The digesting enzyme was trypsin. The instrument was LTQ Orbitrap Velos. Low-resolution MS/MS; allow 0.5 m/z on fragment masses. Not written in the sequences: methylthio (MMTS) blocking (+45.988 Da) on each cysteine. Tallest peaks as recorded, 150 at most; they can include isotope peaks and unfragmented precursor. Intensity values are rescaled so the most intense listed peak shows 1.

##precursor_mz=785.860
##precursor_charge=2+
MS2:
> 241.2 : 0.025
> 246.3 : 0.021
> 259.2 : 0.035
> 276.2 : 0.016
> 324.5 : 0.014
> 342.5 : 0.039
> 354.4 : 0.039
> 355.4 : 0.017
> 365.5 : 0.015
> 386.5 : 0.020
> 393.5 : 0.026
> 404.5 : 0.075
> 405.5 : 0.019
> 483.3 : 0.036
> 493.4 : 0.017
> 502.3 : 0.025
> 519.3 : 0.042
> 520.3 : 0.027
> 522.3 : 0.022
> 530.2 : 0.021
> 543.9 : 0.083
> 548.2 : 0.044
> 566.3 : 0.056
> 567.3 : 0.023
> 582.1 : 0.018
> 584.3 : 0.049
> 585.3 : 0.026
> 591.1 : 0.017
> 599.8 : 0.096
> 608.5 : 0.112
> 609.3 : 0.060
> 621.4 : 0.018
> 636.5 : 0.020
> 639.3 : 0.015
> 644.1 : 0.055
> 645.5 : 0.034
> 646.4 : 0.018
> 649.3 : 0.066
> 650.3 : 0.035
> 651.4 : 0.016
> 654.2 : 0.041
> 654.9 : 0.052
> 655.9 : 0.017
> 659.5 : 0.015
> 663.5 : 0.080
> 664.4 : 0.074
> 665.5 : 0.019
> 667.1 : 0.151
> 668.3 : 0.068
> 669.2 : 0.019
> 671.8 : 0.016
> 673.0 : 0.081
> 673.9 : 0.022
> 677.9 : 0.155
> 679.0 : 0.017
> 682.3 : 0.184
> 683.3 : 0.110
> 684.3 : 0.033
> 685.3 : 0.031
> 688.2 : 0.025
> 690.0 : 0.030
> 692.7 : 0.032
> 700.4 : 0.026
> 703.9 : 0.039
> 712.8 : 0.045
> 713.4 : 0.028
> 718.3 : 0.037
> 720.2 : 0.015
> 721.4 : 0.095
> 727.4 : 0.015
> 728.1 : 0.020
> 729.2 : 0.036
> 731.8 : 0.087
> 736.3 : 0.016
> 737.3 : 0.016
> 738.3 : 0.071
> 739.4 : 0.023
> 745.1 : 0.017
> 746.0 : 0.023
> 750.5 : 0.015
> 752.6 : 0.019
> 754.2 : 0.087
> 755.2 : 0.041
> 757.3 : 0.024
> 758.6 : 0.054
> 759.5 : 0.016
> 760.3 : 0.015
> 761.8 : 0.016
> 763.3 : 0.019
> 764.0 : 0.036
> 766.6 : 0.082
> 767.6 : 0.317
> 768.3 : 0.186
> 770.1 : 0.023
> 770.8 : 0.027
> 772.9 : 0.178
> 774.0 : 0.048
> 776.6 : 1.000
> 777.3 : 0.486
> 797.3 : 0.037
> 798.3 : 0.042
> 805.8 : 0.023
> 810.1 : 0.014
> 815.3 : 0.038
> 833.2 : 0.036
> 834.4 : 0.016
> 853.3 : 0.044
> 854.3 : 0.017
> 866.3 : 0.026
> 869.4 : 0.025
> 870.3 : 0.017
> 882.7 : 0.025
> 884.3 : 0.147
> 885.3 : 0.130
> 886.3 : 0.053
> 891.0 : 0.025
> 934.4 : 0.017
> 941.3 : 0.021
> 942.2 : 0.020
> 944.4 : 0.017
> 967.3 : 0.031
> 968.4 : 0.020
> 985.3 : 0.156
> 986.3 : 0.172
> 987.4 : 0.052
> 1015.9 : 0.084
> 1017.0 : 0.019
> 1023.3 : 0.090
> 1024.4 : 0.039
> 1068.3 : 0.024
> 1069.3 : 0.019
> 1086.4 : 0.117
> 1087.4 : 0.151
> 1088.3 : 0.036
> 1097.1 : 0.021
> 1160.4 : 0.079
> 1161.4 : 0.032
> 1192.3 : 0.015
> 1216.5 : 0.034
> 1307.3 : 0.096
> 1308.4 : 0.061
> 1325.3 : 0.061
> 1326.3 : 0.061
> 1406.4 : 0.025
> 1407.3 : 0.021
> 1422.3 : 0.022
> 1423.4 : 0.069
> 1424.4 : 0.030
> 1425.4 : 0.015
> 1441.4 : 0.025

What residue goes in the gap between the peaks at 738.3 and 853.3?
A difference of 115.0 is observed; it matches aspartate (D), residue mass 115.0.

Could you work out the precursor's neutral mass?
It comes to 1569.705 Da, via (m/z − 1.00728) × 2.

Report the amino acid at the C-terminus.
Lysine, written K.

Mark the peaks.
y6 at 738.3; y7 +D at 853.3; y9 +GI at 1023.3; b5 at 548.2; b7 +GI at 718.3; b12²⁺ at 663.5; b5-H2O at 530.2; b7-H2O at 700.4; b8-H2O at 815.3; y13²⁺ or y6-NH3 at 721.4; parent-H2O²⁺ at 776.6; y6+i at 739.4; y7+i at 854.3; y9+i at 1024.4

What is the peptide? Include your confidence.
EGSHHGIDEFTDVK (confidence 99%)

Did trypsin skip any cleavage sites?
Missed cleavages: none.

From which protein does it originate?
Succinate-semialdehyde dehydrogenase (BEMITA_LOCUS7400, A0A9P0A9J3), residues 483 to 496.